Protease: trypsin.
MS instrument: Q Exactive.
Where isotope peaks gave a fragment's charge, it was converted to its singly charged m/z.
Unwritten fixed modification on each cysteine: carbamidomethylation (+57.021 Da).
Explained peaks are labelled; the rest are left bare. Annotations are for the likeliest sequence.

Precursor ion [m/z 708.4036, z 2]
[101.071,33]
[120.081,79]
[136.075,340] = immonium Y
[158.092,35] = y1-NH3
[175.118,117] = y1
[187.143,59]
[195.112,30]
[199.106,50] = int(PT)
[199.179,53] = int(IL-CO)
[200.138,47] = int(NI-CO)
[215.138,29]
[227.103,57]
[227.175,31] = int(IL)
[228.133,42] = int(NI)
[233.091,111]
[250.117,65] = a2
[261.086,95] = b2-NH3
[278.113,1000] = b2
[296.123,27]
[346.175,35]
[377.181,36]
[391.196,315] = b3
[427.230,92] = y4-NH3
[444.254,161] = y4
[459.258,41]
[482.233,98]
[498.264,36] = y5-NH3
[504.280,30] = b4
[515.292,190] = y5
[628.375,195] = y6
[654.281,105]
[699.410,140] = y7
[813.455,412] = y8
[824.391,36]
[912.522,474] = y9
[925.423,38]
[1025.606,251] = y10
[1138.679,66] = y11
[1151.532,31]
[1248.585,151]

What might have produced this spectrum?
YNILVNAIAPTAR
Conf.: very high, 99%
Competing matches: none in contention

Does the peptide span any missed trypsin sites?
Missed cleavages: none.

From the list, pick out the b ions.
b2, b3 and b4.

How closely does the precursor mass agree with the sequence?
The calculated m/z is 708.4039, so the error is -0.4 ppm.